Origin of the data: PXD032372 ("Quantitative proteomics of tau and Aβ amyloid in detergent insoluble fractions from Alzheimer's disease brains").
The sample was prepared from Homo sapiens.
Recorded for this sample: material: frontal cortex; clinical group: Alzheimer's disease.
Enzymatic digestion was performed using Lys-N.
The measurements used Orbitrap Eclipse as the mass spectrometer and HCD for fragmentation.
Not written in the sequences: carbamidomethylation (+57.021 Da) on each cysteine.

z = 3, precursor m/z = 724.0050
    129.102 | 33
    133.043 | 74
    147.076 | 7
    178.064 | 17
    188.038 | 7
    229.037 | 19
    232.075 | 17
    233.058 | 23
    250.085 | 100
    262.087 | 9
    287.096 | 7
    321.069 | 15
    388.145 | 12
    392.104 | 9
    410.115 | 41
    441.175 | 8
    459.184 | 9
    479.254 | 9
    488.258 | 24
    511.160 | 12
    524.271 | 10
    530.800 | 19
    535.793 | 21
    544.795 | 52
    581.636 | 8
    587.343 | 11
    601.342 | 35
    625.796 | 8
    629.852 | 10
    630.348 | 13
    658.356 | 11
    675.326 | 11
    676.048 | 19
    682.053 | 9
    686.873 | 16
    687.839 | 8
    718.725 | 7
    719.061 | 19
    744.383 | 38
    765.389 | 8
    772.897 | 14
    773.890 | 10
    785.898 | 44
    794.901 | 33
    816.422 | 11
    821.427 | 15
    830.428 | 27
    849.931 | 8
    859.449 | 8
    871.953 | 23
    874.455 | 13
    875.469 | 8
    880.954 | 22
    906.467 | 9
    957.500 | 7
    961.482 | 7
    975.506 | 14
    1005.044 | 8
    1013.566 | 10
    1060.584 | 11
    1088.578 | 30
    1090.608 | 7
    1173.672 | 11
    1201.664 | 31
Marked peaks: 250.085 y2 +CA, 410.115 y3 +C, 511.160 y4 +T, 601.342 b6, 874.455 b8 +CI, 975.506 b9 +T, 488.258 b9++, 1088.578 b10 +I, 544.795 b10++, 1201.664 b11 +I, 629.852 b12++ +G, 658.356 b13++ +G, 686.873 b14++ +G, 744.383 b15++ +D, 794.901 b16++ +T, 830.428 b17++ +A, 880.954 b18++ +T, 232.075 y2-H2O, 392.104 y3-H2O, 957.500 b9-H2O, 479.254 b9-H2O++, 535.793 b10-H2O++, 785.898 b16-H2O++, 821.427 b17-H2O++, 871.953 b18-H2O++, 1173.672 a11, 262.087 internal TC, 287.096 internal GGGD, 321.069 internal CC, 133.043 immonium C(cam)
Putative peptide: KATSRGCITIIGGGDTATCCA, high, 99%
Elemental formula: C85H148N28O32S3
Precursor mass error: -2.1 ppm
Backbone bonds with an ion: 13 of 20
From protein: Phosphoglycerate kinase 1 (PGK1, P00558)
Residues: 361-381